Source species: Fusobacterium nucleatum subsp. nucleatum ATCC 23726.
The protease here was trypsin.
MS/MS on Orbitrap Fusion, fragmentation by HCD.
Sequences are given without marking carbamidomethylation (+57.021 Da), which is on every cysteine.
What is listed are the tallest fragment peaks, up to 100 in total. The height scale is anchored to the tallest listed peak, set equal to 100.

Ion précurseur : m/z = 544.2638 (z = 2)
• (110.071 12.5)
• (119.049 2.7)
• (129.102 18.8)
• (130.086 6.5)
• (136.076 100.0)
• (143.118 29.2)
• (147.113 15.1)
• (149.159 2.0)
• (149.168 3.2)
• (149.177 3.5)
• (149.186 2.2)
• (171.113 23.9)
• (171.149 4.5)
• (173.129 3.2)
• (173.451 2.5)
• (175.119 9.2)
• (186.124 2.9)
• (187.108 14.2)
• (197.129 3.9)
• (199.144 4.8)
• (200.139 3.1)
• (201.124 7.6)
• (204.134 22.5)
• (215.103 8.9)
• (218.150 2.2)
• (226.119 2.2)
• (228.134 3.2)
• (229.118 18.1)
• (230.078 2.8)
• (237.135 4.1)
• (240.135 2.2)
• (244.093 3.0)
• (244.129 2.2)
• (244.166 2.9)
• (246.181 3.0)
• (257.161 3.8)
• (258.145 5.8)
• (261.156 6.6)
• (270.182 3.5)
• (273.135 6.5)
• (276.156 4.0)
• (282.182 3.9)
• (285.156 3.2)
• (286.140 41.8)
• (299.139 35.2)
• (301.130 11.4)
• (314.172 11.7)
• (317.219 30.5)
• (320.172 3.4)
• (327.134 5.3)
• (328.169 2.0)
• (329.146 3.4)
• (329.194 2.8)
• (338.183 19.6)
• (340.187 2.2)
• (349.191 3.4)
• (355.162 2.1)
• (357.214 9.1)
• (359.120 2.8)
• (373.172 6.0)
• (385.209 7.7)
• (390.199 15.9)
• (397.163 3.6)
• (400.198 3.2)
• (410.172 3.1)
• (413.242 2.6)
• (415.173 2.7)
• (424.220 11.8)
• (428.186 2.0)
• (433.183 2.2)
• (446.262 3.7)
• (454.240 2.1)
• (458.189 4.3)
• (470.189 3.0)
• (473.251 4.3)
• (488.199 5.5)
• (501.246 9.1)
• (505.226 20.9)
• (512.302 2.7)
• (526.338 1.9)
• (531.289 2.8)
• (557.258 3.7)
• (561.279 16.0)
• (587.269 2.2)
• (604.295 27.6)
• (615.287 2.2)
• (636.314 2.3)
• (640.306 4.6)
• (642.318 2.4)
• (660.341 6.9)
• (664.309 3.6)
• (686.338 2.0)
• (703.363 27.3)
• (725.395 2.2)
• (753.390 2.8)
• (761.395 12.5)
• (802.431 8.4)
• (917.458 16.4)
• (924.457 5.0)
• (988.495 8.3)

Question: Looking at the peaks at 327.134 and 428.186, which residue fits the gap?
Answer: The two peaks differ by 101.052; this matches threonine (T), residue mass 101.048.

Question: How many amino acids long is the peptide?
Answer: 8 residues long.

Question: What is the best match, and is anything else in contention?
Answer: YYTVHYNK
Confidence: confident

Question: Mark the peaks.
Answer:
ion	m/z
y1 +K	147.11
y2 +N	261.16
y3 +Y	424.22
y4 +H	561.28
y5 +V	660.34
y6 +T	761.40
y7 +Y	924.46
b2 +YY	327.13
b3 +T	428.19
b5 +VH	664.31
y1-H2O	129.10
y1-NH3	130.09
y2-NH3	244.13
b3-H2O	410.17
a2	299.14
a5	636.31
internal TVH-H2O	320.17
internal TVH	338.18
internal VHY	400.20
internal HYN	415.17
internal YTVH	501.25
imm. H	110.07
imm. Y	136.08
Probable second peptide in the scan: VADVVVDNEK, charge 2, m/z 544.29; its peaks: b2 171.11, y2 276.16, b3 286.14, b4 385.21, y3 390.20, y4 505.23, y5 604.30, y6 703.36, y7 802.43, y8 917.46, y9 988.50